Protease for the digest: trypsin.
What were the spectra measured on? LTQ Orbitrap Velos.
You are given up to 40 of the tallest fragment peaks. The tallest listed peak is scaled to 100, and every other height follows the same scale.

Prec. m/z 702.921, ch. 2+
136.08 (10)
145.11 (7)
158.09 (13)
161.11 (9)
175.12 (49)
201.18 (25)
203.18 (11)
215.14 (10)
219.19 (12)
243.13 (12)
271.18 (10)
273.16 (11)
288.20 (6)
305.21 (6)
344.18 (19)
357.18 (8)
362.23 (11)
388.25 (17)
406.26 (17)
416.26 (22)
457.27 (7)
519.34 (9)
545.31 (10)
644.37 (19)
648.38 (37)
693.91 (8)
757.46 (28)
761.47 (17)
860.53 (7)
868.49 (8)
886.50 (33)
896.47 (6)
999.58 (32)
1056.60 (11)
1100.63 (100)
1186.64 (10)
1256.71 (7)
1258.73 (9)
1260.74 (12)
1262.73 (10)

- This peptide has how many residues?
  Length: 9 residues.

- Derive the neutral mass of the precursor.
  1403.827 Da [(m/z − 1.00728) × 2].

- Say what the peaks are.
  y1 +R (175.12), y2 +L (288.20), y3 +Q (416.26), y4 +E (545.31), y5 +V (644.37), y6 +I (757.46), y7 +E (886.50), y8 +I (999.58), b1 +(itraq8)-T (406.26), b2 +I (519.34), b3 +E (648.38), b4 +I (761.47), b5 +V (860.53), y1-NH3 (158.09), y2-NH3 (271.18), y7-H2O (868.49), b7-NH3 (1100.63), prec-H2O^2+ (693.91), int IE-CO (215.14), int IE (243.13), int VEQ (357.18), intact tag (305.21)

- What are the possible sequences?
  * (itraq8)-TIEIVEQLR	confident, 99%